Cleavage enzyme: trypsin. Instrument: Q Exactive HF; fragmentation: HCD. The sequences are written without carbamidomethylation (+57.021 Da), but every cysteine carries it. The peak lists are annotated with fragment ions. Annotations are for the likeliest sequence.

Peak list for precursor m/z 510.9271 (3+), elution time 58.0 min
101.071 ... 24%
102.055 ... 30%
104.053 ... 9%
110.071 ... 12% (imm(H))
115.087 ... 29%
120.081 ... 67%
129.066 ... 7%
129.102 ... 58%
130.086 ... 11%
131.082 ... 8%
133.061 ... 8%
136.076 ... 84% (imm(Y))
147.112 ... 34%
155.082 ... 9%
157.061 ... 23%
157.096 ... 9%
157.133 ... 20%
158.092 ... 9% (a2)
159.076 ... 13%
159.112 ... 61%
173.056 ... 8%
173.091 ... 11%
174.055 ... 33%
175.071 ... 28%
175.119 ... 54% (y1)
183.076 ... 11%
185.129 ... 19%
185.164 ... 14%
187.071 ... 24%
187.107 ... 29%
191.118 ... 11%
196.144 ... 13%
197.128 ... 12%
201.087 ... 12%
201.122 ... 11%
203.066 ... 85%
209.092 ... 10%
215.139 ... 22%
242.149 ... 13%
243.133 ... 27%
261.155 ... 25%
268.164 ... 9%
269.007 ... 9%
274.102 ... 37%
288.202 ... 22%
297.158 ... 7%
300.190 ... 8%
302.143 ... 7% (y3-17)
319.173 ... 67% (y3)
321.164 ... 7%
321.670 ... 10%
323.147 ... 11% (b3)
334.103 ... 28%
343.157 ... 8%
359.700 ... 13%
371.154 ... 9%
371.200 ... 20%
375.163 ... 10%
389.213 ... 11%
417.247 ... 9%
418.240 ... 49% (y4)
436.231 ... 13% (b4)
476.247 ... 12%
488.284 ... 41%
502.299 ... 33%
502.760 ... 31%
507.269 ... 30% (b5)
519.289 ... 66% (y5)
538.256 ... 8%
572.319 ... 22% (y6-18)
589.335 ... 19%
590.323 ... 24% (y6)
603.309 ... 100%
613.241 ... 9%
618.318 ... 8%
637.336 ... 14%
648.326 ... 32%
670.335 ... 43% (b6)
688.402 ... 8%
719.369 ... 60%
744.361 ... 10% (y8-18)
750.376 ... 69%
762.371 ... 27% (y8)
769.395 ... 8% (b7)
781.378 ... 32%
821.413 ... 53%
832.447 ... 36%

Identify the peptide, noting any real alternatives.
1. ANHLAYVGDATVGSR, 99%